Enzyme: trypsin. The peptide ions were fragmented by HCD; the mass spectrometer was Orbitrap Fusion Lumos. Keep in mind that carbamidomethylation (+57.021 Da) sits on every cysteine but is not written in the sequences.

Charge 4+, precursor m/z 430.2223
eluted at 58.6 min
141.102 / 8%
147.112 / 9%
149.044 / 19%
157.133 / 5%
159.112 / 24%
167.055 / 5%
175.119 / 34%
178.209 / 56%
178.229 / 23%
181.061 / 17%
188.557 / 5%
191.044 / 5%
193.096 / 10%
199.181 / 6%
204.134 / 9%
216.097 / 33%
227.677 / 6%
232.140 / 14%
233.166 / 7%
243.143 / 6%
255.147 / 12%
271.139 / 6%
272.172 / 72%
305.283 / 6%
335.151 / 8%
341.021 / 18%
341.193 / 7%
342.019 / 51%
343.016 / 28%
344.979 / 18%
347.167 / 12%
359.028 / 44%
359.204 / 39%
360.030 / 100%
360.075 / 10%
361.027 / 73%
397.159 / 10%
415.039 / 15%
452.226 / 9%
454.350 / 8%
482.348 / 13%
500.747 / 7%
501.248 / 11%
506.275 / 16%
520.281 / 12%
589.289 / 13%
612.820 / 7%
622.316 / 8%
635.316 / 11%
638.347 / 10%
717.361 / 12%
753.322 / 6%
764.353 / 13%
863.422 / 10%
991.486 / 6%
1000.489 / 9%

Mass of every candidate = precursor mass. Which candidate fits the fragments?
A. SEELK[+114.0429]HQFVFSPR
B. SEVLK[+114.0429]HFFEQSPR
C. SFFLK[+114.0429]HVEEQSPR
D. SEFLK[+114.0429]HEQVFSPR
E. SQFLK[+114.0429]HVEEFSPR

SQFLK[+114.0429]HVEEFSPR, labeled E. b and y ions that find a matching peak: 4 for A, 3 for B, 3 for C, 4 for D and 10 for E.

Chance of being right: 99%
Marked peaks: 175.119 is y1 | 216.097 is b2 | 255.147 is y2-NH3 | 272.172 is y2 | 341.193 is y3-H2O | 359.204 is y3 | 500.747 is y8^2 | 506.275 is y4 | 635.316 is y5 | 764.353 is y6 | 863.422 is y7 | 1000.489 is y8